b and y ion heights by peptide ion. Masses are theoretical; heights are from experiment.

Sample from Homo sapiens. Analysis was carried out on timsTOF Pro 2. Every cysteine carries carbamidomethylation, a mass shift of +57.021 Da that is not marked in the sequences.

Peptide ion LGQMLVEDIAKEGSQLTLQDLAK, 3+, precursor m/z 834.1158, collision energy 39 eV
218.150	339	y2
299.171	284	b3
331.234	220	y3
430.212	312	b4
446.261	128	y4
515.301	312	y9^2
543.296	293	b5
642.364	596	b6
687.404	394	y6
715.896	312	y13^2
736.377	257	b14^2
751.415	202	y14^2
771.407	467	b7
788.451	532	y7
800.406	220	b15^2
807.957	706	y15^2
865.470	394	y16^2
901.535	110	y8
907.472	293	b17^2
929.991	999	y17^2
979.526	458	y18^2
999.518	220	b9
1028.043	247	b19^2
1036.068	183	y19^2
1101.588	376	y20^2
1116.626	403	y10
1142.099	101	b21^2
1173.647	101	y11
1194.128	128	y22^2
1198.650	220	b11
1302.690	330	y12

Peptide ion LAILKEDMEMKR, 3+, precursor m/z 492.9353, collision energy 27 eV
298.213	402	b3
347.672	74	y5^2
434.254	436	y3
533.755	999	y8^2
563.297	516	y4
590.297	282	y9^2
646.839	248	y10^2
682.357	161	y11^2
694.337	188	y5
809.364	94	y6
938.407	329	y7
1043.544	87	b9
1066.502	74	y8
1179.586	335	y9

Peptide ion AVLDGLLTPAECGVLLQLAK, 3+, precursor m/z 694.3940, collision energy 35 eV
284.197	406	b3
331.234	676	y3
343.234	333	y6^2
399.224	125	b4
456.245	104	b5
459.293	718	y4
501.294	260	y9^2
569.329	114	b6
572.377	260	y5
601.334	479	y11^2
649.860	708	y12^2
682.413	114	b7
685.461	999	y6
700.384	104	y13^2
783.461	905	b8
784.529	312	y7
841.551	604	y8
951.551	104	b10
1001.581	302	y9
1130.624	114	y10
1298.714	104	y12

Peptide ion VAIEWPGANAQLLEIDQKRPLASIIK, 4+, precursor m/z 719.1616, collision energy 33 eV
260.197	430	y2
284.197	169	b3
373.281	538	y3
413.239	707	b4
513.345	922	y9^2
577.374	430	y10^2
599.319	154	b5
634.888	384	y11^2
691.430	507	y12^2
741.487	999	y7
812.493	661	y14^2
869.035	676	y15^2
897.588	169	y8
933.065	891	y16^2
938.473	323	b9
968.583	584	y17^2
1089.634	584	y20^2
1138.160	538	y21^2
1231.200	768	y22^2
1268.769	661	y11

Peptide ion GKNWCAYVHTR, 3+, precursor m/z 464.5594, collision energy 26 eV
207.116	598	y3^2
338.182	598	y5^2
413.226	872	y3
453.716	999	y7^2
512.294	754	y4
603.777	470	y9^2
675.357	108	y5
717.314	637	b6
746.394	118	y6
906.425	656	y7
979.445	98	b8